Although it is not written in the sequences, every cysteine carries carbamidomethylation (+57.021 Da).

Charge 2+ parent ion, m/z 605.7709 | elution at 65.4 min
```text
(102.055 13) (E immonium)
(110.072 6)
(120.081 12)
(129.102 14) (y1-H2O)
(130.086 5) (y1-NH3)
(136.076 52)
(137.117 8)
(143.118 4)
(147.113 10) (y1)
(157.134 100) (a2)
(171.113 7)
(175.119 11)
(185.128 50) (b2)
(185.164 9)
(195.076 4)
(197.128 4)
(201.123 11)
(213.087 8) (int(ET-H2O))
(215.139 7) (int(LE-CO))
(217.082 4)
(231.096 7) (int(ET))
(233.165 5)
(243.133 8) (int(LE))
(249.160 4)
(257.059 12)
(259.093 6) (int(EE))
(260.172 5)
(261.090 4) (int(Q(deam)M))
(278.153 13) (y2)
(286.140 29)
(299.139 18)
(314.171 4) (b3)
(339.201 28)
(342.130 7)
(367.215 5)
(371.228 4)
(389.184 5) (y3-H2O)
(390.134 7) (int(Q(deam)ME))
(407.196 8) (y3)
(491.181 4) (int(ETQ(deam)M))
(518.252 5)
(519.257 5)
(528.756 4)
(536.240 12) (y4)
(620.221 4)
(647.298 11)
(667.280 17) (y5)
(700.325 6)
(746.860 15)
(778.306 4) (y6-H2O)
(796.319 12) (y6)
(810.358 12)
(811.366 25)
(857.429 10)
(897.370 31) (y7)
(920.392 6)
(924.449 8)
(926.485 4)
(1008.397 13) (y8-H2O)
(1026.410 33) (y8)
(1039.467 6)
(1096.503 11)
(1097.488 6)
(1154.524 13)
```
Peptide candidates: {"ALETQ(deam)MEEMK": 0.99}
PTMs: deamidation on Q5
Molecular formula: C49H83N11O20S2
Calculated mass: 1209.5257 Da
Bond coverage: 8 of 9
Observed mass: 1209.527 Da
Residues whose order the peaks leave open: A1-L2

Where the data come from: Organism(s): Homo sapiens. Recorded for this sample: material: formalin-fixed paraffin-embedded tumor tissue; clinical group: diffuse large B-cell lymphoma; mixed: patient tumor and super-SILAC cell line standard; extract: tryptic peptides, strong anion exchange fractionation. Digestion was done with trypsin. Fragmentation was carried out by HCD.